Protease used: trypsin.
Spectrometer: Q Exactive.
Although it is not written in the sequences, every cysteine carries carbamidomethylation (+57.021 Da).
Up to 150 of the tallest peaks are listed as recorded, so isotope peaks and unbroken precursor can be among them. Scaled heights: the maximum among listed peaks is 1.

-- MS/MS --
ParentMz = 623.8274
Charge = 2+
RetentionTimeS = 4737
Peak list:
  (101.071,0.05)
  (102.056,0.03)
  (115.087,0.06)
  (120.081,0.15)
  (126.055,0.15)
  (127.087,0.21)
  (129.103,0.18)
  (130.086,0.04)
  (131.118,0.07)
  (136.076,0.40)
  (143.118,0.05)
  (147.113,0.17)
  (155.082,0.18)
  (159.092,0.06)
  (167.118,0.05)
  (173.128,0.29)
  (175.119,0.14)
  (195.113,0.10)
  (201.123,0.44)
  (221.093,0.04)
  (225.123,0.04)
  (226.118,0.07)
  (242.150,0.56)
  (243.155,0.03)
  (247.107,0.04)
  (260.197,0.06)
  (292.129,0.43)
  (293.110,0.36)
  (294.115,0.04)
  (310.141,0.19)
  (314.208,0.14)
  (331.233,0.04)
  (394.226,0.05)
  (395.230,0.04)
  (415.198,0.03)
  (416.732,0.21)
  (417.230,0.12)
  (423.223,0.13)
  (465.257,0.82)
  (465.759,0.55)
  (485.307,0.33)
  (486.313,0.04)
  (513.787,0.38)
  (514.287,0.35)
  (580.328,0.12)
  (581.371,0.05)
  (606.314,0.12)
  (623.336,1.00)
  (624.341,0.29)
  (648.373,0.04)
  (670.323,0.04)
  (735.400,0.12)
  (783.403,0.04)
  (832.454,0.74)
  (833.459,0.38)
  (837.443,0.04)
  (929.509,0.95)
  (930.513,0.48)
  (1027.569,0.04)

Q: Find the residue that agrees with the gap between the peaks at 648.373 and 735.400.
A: The two peaks differ by 87.027; this matches serine (S), residue mass 87.032.

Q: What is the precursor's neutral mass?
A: 1245.640 Da, i.e. (m/z − 1.00728) × 2.

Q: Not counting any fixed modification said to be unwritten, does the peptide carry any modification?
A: No, none.

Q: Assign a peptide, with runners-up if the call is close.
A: YGPPPSYPQLK (99%)

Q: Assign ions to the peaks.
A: 101.071 (immonium Q); 127.087 (internal-GP-CO); 129.103 (y1-H2O); 130.086 (y1-NH3); 136.076 (immonium Y); 147.113 (y1); 155.082 (internal-GP); 167.118 (internal-PP-CO); 195.113 (internal-PP); 221.093 (b2); 226.118 (internal-PQ); 242.150 (internal-QL); 243.155 (internal-QL iso1); 260.197 (y2); 415.198 (b4); 416.732 (y7++); 417.230 (y7++ iso1); 465.257 (y8++); 465.759 (y8++ iso1); 485.307 (y4); 486.313 (y4 iso1); 513.787 (y9++); 514.287 (y9++ iso1); 648.373 (y5); 670.323 (internal-PPSYPQ); 735.400 (y6); 832.454 (y7); 833.459 (y7 iso1); 929.509 (y8); 930.513 (y8 iso1)

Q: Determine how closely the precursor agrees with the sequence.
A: The computed m/z is 623.8270; the error is therefore +0.7 ppm.

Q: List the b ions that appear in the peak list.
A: b2 and b4.

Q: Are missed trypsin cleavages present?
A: No site was missed.